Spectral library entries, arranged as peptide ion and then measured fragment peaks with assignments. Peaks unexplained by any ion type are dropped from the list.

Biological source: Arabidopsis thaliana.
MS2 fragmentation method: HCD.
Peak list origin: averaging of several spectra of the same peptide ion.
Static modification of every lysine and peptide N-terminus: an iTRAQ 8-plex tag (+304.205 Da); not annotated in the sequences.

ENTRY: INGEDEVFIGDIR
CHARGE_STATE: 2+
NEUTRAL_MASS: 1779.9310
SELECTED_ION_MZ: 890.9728
| # | mass | Rel. Int. | label |
| :--- | :--- | :--- | :--- |
| 1 | 158.092 | 0.08 | y1-17 |
| 2 | 175.119 | 0.39 | y1 |
| 3 | 245.077 | 0.05 | ED internal |
| 4 | 271.178 | 0.08 | y2-17 |
| 5 | 288.203 | 1.00 | y2 |
| 6 | 418.291 | 0.12 | b1 |
| 7 | 720.393 | 0.07 | y6 |
| 8 | 833.425 | 0.06 | b5 |
| 9 | 948.523 | 0.10 | y8 |
| 10 | 962.475 | 0.09 | b6 |
ID confidence: confident